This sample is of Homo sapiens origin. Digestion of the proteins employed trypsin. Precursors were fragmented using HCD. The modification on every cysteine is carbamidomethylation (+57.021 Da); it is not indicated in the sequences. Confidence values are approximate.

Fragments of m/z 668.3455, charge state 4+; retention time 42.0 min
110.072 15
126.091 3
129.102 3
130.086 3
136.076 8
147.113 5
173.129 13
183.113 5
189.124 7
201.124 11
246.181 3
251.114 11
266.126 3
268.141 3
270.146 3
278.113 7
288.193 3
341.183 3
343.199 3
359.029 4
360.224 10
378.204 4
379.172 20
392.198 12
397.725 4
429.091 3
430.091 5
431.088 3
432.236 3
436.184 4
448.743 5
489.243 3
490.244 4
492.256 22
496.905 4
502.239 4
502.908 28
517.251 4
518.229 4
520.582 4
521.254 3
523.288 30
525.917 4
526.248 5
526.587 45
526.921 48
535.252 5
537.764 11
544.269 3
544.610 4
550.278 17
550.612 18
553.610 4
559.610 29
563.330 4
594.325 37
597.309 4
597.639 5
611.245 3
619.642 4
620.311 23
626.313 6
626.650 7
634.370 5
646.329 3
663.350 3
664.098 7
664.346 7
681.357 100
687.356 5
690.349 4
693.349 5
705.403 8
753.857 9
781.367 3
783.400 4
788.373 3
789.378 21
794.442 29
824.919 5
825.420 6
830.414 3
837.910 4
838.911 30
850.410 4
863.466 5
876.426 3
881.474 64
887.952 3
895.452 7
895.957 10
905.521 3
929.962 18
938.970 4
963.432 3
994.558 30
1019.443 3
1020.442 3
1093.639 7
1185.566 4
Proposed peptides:
  (+42.01)-AHQLPGHLTQEHDAVLSLSAYNVK	0.99
Elemental formula: C118H184N34O37
Precursor error: -1.2 ppm
Matched intensity: 73%
From protein: Cerebral cavernous malformations 2 protein (CCM2, Q9BSQ5)
Residues: 98-121
Organism: Homo sapiens
Ions assigned: 110.072 immonium H, 129.102 y1-H2O, 130.086 y1-NH3, 136.076 immonium Y, 147.113 y1, 173.129 LS-CO internal, 183.113 LS-H2O internal, 201.124 LS internal, 246.181 y2, 251.114 b2, 266.126 HQ internal, 278.113 YN internal, 341.183 y6^2, 343.199 y3-NH3, 360.224 y3, 379.172 b3, 392.198 b7^2, 397.725 y7^2, 432.236 y8-H2O^2, 436.184 SAYN internal, 448.743 b8^2, 492.256 b4, 502.908 b13^3, 523.288 y4, 526.587 b14^3, 526.921 b14^3 iso1, 559.610 b15^3, 594.325 y5, 597.309 b16^3, 597.639 b16^3 iso1, 626.313 b17^3, 626.650 b17^3 iso1, 646.329 b6, 663.350 y6-H2O, 681.357 y6, 753.857 b13^2, 789.378 b14^2, 794.442 y7, 838.911 b15^2, 863.466 y8-H2O, 881.474 y8, 887.952 y16^2, 895.452 b16^2, 895.957 b16^2 iso1, 929.962 b17-H2O^2, 938.970 b17^2, 994.558 y9